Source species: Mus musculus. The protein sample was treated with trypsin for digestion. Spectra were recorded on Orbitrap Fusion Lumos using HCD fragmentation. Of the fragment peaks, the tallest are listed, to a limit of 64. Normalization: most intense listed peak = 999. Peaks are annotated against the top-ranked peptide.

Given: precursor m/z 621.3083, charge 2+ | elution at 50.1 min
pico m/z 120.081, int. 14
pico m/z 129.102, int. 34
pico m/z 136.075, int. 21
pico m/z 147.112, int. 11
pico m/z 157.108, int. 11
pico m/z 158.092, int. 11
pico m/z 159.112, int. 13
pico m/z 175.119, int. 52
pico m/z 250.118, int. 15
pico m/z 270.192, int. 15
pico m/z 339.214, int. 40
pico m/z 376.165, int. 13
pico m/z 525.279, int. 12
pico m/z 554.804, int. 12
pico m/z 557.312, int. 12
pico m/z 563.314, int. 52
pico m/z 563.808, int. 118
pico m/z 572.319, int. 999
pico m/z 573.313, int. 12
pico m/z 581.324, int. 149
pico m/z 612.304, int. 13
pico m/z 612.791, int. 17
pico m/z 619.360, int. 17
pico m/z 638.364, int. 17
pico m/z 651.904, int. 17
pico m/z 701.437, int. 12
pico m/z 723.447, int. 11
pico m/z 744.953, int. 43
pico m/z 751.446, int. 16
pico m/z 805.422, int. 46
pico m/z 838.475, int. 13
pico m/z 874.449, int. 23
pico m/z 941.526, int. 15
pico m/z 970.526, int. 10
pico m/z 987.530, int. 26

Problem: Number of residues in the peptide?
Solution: Number of residues: 10.

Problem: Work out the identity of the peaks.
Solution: 175.119 y1, 619.360 y5, 805.422 y7, 270.192 b2, 157.108 y1-H2O, 158.092 y1-NH3, 376.165 y3-NH3, 874.449 y8-H3PO4, 987.530 y9-H3PO4, 339.214 b3-H3PO4, 525.279 b5-H3PO4, 638.364 b6-H3PO4, 751.446 b7-H3PO4, 838.475 b8-H3PO4, 572.319 precursor-H3PO4^2, 612.304 precursor-H2O^2, 612.791 precursor-NH3^2

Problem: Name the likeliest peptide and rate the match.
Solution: RLS[Phospho]GELISMR
Match probability: 0.99

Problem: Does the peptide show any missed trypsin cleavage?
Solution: 1 skipped, after R1.

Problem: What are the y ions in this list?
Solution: y1, y5 and y7.